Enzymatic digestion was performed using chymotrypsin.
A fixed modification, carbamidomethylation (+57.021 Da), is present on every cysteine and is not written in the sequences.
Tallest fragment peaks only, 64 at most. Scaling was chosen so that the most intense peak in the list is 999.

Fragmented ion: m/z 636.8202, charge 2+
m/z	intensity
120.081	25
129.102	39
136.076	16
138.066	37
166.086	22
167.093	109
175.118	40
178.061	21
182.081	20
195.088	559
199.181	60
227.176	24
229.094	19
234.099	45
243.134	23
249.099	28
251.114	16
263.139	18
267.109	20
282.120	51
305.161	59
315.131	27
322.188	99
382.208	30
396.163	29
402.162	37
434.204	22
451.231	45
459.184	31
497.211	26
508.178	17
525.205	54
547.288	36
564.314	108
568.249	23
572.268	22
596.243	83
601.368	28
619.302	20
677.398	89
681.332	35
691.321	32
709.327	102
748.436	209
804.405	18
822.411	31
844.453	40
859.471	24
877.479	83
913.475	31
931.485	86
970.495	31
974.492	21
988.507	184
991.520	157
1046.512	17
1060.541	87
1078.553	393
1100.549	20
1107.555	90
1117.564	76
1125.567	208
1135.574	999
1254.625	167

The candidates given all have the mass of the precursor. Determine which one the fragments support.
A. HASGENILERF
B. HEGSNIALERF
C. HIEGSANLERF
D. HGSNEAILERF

D; HGSNEAILERF. b and y ions with a match: 10 for A, 11 for B, 8 for C and 18 for D.

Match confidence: confident, 99%
Labelled peaks: 166.086 y1, 322.188 y2, 451.231 y3, 564.314 y4, 677.398 y5, 748.436 y6, 877.479 y7, 991.520 y8, 1078.553 y9, 1135.574 y10, 195.088 b2, 282.120 b3, 396.163 b4, 525.205 b5, 596.243 b6, 709.327 b7, 822.411 b8, 1107.555 b10, 305.161 y2-NH3, 434.204 y3-NH3, 547.288 y4-NH3, 859.471 y7-H2O, 974.492 y8-NH3, 1060.541 y9-H2O, 1117.564 y10-H2O, 508.178 b5-NH3, 691.321 b7-H2O, 804.405 b8-H2O, 167.093 a2, 497.211 a5, 568.249 a6, 681.332 a7, 199.181 internal IL-CO, 227.176 internal IL, 243.134 internal LE, 315.131 internal NEA, 402.162 internal SNEA, 120.081 F immonium